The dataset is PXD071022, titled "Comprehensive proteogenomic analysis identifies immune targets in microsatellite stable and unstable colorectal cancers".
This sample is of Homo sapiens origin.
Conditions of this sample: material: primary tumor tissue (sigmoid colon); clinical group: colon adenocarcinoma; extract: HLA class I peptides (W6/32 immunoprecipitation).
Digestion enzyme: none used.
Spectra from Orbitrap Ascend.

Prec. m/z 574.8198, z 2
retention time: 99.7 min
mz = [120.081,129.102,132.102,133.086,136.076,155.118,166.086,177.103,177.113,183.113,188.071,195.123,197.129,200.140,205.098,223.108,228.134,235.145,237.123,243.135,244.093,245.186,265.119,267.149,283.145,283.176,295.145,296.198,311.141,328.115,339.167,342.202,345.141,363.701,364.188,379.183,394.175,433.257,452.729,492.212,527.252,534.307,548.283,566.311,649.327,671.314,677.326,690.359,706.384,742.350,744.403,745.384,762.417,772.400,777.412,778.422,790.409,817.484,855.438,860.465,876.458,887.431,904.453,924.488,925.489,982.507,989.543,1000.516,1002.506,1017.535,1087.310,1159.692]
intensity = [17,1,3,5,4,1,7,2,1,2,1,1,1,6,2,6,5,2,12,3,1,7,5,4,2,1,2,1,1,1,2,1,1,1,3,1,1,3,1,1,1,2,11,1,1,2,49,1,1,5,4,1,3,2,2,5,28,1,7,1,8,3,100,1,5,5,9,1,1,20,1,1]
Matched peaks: 132.102 y1 +L | 245.186 y2 +L | 433.257 b3 +RYL | 548.283 b4 +D | 677.326 b5 +E | 339.167 b5^2+ | 790.409 b6 +I | 904.453 b7 +N | 452.729 b7^2+ | 1017.535 b8 +L | 342.202 y3-NH3 | 772.400 b6-H2O | 887.431 b7-NH3 | 1000.516 b8-NH3 | 649.327 a5 | 762.417 a6 | 876.458 a7 | 989.543 a8 | 566.311 precursor-NH3^2+ | 200.140 internal IN-CO | 228.134 internal IN | 243.135 internal EI | 136.076 Y immonium
ID: RYLDEINLL (near certain)
Modifications: none | Matched intensity: 67% | Cleavages seen: 6 of 8 | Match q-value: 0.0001 | Protein match: Guanine nucleotide-binding protein subunit alpha-15 (GNA15, P30679) | Location: 366-374 | Neutral mass: 1147.625 Da | Order not fixed by the main ion series: R1-L3